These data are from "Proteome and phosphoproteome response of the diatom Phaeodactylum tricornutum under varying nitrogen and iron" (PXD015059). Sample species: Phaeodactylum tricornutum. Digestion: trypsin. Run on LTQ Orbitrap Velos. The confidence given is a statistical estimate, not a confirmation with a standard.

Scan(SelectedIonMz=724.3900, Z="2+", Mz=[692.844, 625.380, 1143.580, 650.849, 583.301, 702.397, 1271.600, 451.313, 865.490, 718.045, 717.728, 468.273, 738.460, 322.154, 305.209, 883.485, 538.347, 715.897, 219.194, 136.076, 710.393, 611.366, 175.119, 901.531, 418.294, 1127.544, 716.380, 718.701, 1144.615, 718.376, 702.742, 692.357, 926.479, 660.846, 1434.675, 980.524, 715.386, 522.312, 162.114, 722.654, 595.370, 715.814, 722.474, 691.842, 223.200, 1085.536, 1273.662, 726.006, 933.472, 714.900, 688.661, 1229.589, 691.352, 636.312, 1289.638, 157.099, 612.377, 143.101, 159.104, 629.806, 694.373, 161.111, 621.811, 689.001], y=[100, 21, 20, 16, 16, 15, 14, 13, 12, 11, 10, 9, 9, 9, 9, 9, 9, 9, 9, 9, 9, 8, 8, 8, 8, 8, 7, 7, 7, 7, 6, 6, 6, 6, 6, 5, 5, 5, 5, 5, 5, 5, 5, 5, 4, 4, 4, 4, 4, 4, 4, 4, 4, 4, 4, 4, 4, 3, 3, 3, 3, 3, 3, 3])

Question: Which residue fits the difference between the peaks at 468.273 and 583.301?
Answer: For a gap of 115.028, the match is aspartate (D), with residue mass 115.027.

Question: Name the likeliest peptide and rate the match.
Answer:
  [iTRAQ8plex]-YDETLPIHR, probability 0.90

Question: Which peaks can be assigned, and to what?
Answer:
- 175.119: y1
- 522.312: y4
- 865.490: y7
- 980.524: y8
- 468.273: b1
- 583.301: b2
- 926.479: b5
- 1273.662: b8
- 715.386: precursor-18^2
- 715.897: precursor-17^2
- 136.076: immonium Y

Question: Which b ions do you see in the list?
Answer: b1, b2, b5 and b8.

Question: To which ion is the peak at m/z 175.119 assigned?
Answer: The peak at m/z 175.119 is y1: the last residue (R), charge 1+.

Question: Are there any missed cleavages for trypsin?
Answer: No missed cleavages.

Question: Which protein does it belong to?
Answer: ATP synthase subunit beta, chloroplastic (atpB, A0T0D2), residues 110 to 118.